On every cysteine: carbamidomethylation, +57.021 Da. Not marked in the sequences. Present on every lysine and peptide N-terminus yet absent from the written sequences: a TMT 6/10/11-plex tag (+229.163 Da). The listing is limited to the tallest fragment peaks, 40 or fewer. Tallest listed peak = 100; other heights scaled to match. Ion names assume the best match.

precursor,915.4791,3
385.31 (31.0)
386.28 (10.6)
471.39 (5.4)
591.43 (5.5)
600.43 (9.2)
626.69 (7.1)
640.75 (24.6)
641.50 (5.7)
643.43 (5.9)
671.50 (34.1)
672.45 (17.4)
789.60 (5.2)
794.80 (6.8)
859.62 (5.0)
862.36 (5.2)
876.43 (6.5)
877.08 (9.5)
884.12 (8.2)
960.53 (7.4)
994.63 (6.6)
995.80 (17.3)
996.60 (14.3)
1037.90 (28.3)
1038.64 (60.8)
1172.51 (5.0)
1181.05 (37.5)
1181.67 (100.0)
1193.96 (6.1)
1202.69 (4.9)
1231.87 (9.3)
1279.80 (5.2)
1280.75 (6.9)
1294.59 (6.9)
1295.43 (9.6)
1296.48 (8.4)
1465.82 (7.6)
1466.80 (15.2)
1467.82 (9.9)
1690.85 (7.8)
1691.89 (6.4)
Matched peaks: 385.31 is y3+; 994.63 is y10+; 1465.82 is y14+; 862.36 is y16++; 1037.90 is y19++; 471.39 is b2+; 671.50 is b4+; 1279.80 is b9+; 640.75 is b9++; 794.80 is b12++; 876.43 is b13++; 995.80 is b16++; 1181.05 is b20++; 641.50 is y6-NH3+; 643.43 is a4+; 386.28 is y3+ 13C; 672.45 is b4+ 13C
Interpretation: LQAEPRPEEPPNYPAAPASDPLR [good]
Modifications: only the fixed ones
Elemental formula: C119[13C]4H191N32[15N]O38
Calculated monoisotopic mass: 2743.4132 Da
Share of listed intensity explained: 44%
Source protein: Lysine-specific demethylase 5C (KDM5C, P41229)
Species: Homo sapiens
Order not fixed by the main ion series: L1-Q2, A3-E4, P5-P7, P10-N12, P14-A16, P17-D20, P21-R23

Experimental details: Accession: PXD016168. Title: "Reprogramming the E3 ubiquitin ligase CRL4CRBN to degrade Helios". Organism: Homo sapiens. Sample conditions: run type: fraction series; strain: Jurkat; material: cells; health: T-cell acute lymphoblastic leukemia cell line; time: 4 hours; tmt channels: vehicle (DMSO) x3, ALV1 1 µM, ALV2 1 µM; fraction: 15. Digestion: trypsin. MS/MS on Orbitrap Fusion Lumos, fragmentation by CID. Fragment tolerance: 0.5 m/z.